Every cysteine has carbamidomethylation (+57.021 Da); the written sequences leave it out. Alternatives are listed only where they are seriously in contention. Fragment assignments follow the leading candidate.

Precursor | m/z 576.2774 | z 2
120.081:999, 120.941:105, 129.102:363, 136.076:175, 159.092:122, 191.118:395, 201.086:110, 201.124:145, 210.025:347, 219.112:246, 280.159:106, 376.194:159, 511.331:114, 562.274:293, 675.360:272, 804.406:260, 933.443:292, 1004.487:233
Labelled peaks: 376.19 -> y3, 562.27 -> y4, 675.36 -> y5, 804.41 -> y6, 933.44 -> y7, 1004.49 -> y8, 219.11 -> b2, 191.12 -> a2, 201.09 -> internal AE, 120.08 -> immonium F, 159.09 -> immonium W
Candidate sequences:
1) FAEELWSNR	99%
Modifications: none
Theoretical neutral mass: 1150.5407 Da
Share of listed intensity explained: 71%
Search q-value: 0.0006
Neutral mass: 1150.540 Da
Order taken from the database: S7-R9

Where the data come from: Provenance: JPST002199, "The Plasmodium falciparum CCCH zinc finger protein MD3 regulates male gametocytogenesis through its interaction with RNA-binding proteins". BioID proximity labelling in gametocytes, streptavidin enrichment of biotinylated proteins, then LC-MS/MS proteomics. Sample details: organism: Plasmodium falciparum. The protein sample was treated with trypsin for digestion. Ion dissociation was performed by HCD.